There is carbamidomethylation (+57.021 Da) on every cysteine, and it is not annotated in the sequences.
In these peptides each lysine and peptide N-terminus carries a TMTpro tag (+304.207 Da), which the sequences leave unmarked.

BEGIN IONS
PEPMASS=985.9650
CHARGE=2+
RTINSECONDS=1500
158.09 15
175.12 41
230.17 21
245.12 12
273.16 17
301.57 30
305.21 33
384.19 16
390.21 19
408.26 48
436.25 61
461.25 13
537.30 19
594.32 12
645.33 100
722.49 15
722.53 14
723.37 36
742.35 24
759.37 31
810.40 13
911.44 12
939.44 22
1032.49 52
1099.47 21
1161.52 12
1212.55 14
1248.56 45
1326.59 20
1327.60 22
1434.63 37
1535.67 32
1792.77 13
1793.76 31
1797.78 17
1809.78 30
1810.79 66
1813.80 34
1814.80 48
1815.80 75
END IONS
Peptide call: MTGESECLNPSAQSR [confident]
Modified residues: only the fixed ones
Molecular formula: C72[13C]7H132N22[15N]2O30S2
Calculated monoisotopic mass: 1969.9158 Da
Precursor error: -0.2 ppm
Backbone bonds with an ion: 12 of 14
Taxon: Rattus norvegicus
Precursor neutral mass: 1969.915 Da
Order taken from the database: P10-S11, Q13-S14
Ion assignments: 175.12 [y1 +R]; 390.21 [y3 +QS]; 461.25 [y4 +A]; 645.33 [y6 +PS]; 759.37 [y7 +N]; 1032.49 [y9 +CL]; 1161.52 [y10 +E]; 1248.56 [y11 +S]; 1434.63 [y13 +GE]; 1535.67 [y14 +T]; 436.25 [b1 +M]; 537.30 [b2 +T]; 594.32 [b3 +G]; 723.37 [b4 +E]; 810.40 [b5 +S]; 939.44 [b6 +E]; 1099.47 [b7 +C]; 1212.55 [b8 +L]; 1326.59 [b9 +N]; 158.09 [y1-NH3]; 245.12 [y2-NH3]; 742.35 [y7-NH3]; 408.26 [a1]; 911.44 [a6]; 384.19 [int(PSAQ)]; 305.21 [whole tag]; 1327.60 [b9 isotope]

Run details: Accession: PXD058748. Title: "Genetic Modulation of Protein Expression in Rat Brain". Sample species: Rattus norvegicus. The peptides come from proteins digested with trypsin. Tandem mass spectra were obtained on Orbitrap Fusion by means of HCD fragmentation.